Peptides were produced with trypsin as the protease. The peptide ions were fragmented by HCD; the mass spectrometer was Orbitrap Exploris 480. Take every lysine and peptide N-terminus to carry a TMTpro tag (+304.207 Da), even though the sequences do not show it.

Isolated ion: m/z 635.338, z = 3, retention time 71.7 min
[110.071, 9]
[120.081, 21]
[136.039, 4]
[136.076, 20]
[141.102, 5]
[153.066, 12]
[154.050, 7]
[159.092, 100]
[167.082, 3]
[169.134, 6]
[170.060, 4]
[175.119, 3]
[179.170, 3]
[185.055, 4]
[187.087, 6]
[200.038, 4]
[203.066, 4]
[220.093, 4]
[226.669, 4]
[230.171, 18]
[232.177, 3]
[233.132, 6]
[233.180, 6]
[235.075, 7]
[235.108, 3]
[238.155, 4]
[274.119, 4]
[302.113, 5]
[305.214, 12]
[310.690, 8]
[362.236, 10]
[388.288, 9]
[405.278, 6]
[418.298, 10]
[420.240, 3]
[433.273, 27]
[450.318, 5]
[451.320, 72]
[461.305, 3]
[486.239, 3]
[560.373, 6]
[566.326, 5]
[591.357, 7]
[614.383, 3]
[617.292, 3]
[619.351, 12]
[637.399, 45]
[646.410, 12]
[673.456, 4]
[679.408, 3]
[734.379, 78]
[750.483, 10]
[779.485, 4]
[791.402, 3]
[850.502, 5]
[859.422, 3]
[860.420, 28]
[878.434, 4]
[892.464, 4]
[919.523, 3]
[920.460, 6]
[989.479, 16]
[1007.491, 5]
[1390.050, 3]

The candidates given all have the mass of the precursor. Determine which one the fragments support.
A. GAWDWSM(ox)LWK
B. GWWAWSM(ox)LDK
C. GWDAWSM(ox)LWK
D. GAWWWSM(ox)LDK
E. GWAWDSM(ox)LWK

Choice A (GAWDWSM(ox)LWK).

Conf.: 99%
Peak annotations: 159.09 [imm W], 734.38 [b4], 451.32 [y1], 637.40 [y2], 433.27 [b2], 989.48 [b6-H2O], 619.35 [b3], 305.21 [cleaved tag], 362.24 [b1], 750.48 [y3], 310.69 [y2-NH3²⁺], 235.08 [int. SM(ox)], 591.36 [a3], 405.28 [a2], 920.46 [b5], 1007.49 [b6], 302.11 [int. WD], 892.46 [a5], 274.12 [int. WS]